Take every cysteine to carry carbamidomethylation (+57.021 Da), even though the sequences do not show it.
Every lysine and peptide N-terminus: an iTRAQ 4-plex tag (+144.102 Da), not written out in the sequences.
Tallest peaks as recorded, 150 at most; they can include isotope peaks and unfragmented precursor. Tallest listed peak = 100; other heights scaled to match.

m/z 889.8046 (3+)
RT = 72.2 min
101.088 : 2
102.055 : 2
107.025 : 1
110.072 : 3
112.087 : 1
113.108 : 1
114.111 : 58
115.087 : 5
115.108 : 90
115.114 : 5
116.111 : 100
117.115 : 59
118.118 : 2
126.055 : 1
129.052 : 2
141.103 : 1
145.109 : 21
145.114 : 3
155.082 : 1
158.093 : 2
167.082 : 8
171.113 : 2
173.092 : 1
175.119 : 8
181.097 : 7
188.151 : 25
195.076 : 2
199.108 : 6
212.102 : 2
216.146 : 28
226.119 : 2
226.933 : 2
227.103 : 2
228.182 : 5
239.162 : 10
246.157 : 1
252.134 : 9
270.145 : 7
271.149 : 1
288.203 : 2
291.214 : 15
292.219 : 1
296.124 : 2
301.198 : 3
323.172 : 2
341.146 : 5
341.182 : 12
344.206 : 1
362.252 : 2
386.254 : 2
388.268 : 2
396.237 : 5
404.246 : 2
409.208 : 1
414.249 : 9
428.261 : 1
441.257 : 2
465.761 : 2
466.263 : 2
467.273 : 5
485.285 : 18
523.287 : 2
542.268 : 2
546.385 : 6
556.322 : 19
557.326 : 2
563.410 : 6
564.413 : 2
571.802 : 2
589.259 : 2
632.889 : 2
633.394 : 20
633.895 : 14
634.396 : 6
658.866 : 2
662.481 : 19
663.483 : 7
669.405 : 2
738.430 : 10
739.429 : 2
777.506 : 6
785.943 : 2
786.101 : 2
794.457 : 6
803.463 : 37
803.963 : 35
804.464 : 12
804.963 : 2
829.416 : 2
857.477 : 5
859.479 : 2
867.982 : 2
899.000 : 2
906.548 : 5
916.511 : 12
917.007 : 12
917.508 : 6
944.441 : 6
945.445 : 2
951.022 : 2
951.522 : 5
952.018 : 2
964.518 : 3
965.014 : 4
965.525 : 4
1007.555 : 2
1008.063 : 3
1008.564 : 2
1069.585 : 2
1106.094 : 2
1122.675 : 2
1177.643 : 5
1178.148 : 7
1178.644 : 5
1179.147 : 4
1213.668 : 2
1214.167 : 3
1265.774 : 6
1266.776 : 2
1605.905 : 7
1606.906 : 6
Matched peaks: y1 = 291.21; y2 = 563.41; y3 = 662.48; y4 = 777.51; y5 = 906.55; y7 = 1265.77; y7++ = 633.39; y10 = 1605.91; y10++ = 803.46; y11++ = 867.98; y12++ = 916.51; b1 = 216.15; b3 = 414.25; b4 = 485.29; b5 = 556.32; b6 = 669.41; y2-NH3 = 546.39; y10-H2O++ = 794.46; y11-NH3++ = 859.48; y13-H3PO4++ = 951.02; y14-H3PO4++ = 1007.56; y18-H3PO4++ = 1177.64; b3-H2O = 396.24; b4-H2O = 467.27; b7-H3PO4 = 738.43; b9-H3PO4 = 964.52; a1 = 188.15; a3 = 386.25; int(TA-H2O) = 155.08; int(PT-CO) = 171.11; int(TA) = 173.09; int(PT-H2O) = 181.10; int(PT) = 199.11; int(PQ) = 226.12; int(PE) = 227.10; int(PTA-H2O) = 252.13; int(PTA) = 270.15; int(PQD) = 341.15; int(PTAA) = 341.18; int(PQDSKE) = 829.42; imm. E = 102.06; cleaved tag = 145.11; tag reporter = 114.11; tag reporter = 115.11; tag reporter = 115.11; tag reporter = 116.11; tag reporter = 117.12; tag reporter isotope = 118.12; int(PTA) isotope = 271.15; y1 isotope = 292.22; b5 isotope = 557.33; y2 isotope = 564.41; y7++ isotope = 633.90; y7++ 2nd isotope = 634.40; y3 isotope = 663.48; b7-H3PO4 isotope = 739.43; y10++ isotope = 803.96; y10++ 2nd isotope = 804.46; y10++ 3rd isotope = 804.96; y12++ isotope = 917.01; y12++ 2nd isotope = 917.51; y14-H3PO4++ isotope = 1008.06; y14-H3PO4++ 2nd isotope = 1008.56; y18-H3PO4++ isotope = 1178.15; y18-H3PO4++ 2nd isotope = 1178.64; y18-H3PO4++ 3rd isotope = 1179.15; y7 isotope = 1266.78; y10 isotope = 1606.91
First choice: APTAALS(ph)PEPQDSKEDVKK (0.99)
Chemical formula: C102[13C]12H192N27[15N]4O39P; Calculated mass: 2666.4015 Da; Share of listed intensity explained: 85%; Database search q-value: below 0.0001; Observed mass: 2666.392 Da; Order not shown by the fragments: P2-T3, P10-D12, S13-K14

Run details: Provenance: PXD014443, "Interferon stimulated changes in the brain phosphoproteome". The sample is from Mus musculus. Experimental condition: material: primary astrocytes; extract: singly phosphorylated peptides; fraction: 2. Digestion: trypsin. The measurements were made on Q Exactive.